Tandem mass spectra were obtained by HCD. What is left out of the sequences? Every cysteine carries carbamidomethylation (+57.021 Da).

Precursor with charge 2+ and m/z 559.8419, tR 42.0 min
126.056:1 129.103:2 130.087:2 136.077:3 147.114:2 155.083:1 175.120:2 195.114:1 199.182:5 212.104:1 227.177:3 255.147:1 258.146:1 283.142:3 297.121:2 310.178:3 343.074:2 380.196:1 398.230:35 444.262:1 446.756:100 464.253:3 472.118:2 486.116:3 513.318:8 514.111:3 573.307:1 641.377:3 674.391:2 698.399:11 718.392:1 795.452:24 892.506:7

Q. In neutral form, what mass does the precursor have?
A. With 1.00728 as the proton mass, (m/z − 1.00728) × 2 = 1117.669 Da.

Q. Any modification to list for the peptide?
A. None to report.

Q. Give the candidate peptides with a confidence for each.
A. LLPPGGAPAGLR (prob. 0.99)

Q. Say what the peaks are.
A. int(PG) (155.083) | y1 (175.120) | int(PP) (195.114) | a2 (199.182) | int(PGG) (212.104) | b2 (227.177) | int(PGGA) (283.142) | int(PPGGA) (380.196) | y9^2 (398.230) | y10^2 (446.756) | y5 (513.318) | y7 (641.377) | y8 (698.399) | y9 (795.452) | y10 (892.506)